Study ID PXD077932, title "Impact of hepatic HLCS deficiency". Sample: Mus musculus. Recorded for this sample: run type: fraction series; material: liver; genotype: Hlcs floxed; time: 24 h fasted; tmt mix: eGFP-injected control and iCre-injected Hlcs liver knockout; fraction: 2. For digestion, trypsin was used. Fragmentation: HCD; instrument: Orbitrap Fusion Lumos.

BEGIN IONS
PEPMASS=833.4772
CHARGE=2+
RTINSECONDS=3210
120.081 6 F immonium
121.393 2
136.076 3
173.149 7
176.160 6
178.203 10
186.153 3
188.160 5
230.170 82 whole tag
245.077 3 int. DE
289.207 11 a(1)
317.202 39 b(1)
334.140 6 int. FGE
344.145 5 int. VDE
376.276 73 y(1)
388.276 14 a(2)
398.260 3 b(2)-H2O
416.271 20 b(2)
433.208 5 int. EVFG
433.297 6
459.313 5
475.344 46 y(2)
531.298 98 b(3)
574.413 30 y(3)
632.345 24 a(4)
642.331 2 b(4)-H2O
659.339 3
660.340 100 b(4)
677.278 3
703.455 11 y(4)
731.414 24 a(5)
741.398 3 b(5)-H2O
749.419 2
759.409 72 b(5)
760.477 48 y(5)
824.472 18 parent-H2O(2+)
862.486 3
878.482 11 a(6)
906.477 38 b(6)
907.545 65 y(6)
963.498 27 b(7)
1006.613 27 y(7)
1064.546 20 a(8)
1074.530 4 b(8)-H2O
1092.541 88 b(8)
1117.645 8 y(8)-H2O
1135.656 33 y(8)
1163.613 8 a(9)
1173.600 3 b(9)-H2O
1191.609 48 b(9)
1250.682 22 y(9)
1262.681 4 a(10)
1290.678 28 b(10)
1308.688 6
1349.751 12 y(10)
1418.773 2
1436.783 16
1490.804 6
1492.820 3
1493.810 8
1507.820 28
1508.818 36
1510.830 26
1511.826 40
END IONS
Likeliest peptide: [TMT6plex]-SVDEVFGEVVK[TMT6plex]
Reliability: 0.99
Next best: -
Chemical formula: C70[13C]8H126N14[15N]2O23; Calculated mass: 1664.9391 Da; Precursor mass error: +0.5 ppm; Backbone bonds with an ion: 10 of 10; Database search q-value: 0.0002; Protein match: UMP-CMP kinase (Cmpk1, Q9DBP5); Location: 180-190; Neutral mass: 1664.940 Da